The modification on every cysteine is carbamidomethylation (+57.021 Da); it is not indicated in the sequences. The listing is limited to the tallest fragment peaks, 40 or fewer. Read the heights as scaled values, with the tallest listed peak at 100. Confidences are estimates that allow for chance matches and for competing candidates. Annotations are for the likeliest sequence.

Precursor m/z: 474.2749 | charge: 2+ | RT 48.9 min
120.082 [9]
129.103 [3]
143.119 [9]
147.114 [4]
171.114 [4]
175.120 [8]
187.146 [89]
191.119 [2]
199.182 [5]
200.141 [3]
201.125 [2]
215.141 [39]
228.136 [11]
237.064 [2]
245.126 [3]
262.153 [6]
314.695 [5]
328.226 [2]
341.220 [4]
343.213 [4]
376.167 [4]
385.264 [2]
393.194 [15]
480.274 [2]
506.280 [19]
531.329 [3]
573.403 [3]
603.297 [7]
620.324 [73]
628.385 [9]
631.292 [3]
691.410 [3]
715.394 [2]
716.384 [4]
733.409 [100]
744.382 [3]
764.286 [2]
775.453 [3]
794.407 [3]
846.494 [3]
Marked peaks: 175.120 (y1 +R) | 262.153 (y2 +S) | 393.194 (y3 +M) | 506.280 (y4 +I) | 620.324 (y5 +N) | 733.409 (y6 +I) | 846.494 (y7 +L) | 215.141 (b2 +TL) | 328.226 (b3 +I) | 245.126 (y2-NH3) | 376.167 (y3-NH3) | 603.297 (y5-NH3) | 715.394 (y6-H2O) | 716.384 (y6-NH3) | 187.146 (a2) | 200.141 (int(IN-CO)) | 228.136 (int(IN)) | 341.220 (int(LIN))
Peptide matches:
  TLINIMSR (prob. 0.99)
Modifications: none | Elemental formula: C40H74N12O12S | Cleavages seen: 7 of 7 | Residues whose order the peaks leave open: none

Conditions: Taxonomy: Homo sapiens. The fragmentation method was HCD.